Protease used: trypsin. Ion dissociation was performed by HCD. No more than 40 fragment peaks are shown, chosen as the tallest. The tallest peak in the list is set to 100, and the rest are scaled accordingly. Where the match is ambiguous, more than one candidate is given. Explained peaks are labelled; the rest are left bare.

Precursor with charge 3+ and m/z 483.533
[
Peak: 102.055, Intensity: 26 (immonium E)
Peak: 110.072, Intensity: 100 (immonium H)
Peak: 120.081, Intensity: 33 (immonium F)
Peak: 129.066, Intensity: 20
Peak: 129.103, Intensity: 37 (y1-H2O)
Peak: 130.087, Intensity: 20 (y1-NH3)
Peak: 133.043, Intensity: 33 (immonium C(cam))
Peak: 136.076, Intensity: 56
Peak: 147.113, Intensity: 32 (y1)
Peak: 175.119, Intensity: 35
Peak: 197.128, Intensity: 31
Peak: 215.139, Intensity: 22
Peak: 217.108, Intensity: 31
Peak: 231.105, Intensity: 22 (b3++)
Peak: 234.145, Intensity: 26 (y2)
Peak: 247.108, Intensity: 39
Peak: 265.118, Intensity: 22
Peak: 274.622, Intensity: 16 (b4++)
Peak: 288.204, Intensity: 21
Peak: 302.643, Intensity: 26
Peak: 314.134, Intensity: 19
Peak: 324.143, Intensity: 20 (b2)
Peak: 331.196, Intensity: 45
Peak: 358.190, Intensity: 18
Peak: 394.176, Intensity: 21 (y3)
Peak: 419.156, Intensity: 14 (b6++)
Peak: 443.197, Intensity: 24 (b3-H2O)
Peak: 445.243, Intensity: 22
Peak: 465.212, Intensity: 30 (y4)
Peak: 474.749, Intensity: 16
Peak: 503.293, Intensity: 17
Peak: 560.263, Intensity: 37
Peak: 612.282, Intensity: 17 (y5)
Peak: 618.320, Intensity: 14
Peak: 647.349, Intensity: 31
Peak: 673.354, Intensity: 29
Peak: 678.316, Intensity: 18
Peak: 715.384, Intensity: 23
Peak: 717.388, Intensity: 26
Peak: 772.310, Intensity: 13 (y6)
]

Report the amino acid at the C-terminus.
Residue: lysine (K).

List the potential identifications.
HWHSEC(+57.02)FAC(+57.02)SK - confident, 99%